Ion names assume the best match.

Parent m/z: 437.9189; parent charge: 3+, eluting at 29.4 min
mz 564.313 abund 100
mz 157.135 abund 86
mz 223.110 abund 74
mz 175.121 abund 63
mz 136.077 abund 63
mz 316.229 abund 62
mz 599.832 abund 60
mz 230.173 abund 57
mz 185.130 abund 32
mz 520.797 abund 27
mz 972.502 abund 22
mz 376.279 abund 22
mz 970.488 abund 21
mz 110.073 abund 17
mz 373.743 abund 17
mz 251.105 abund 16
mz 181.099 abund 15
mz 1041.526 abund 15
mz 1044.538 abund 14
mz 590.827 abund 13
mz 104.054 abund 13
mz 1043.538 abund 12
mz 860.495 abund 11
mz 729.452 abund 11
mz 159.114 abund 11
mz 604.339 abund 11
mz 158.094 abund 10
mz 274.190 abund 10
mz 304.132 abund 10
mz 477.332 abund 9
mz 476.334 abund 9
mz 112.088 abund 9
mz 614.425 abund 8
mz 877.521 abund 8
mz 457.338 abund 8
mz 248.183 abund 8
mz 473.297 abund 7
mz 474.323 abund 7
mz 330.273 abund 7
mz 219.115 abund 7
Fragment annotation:
- y1+ +R, 175.121
- y2+ +V, 274.190
- y3++ +K(+229.16), 316.229
- y4++ +D, 373.743
- y5+ +M, 877.521
- y6++ +Y, 520.797
- y7++ +S, 564.313
- y8++ +A, 599.832
- b2+ +LA, 185.130
- y1-NH3+, 158.094
- y3-NH3+, 614.425
- y4-NH3+, 729.452
- y5-NH3+, 860.495
- y8-H2O++, 590.827
- a2+, 157.135
- int SY-CO, 223.110
- int SY, 251.105
- int K(+229.16)V, 457.338
- int DK(+229.16), 473.297
- int MDK(+229.16), 604.339
- Imm-M, 104.054
- Imm-R-NH3, 112.088
- Imm-Y, 136.077
- whole tag, 230.173
Peptide: LASYMDK(+229.16)VR
Estimated confidence: 99%
Backbone bonds with an ion: 8 of 8
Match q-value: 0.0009
Protein: Keratin, type I cytoskeletal 10 (Krt10, P02535)
Measured neutral mass: 1310.735 Da
Residues whose order the peaks leave open: none

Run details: Recorded for this sample: organism: Mus musculus; material: skin; treatment: vehicle (propylene glycol, ethanol, water); time: 1 week; fraction: 4. Proteins were digested with trypsin. Data were collected with HCD fragmentation on Q Exactive.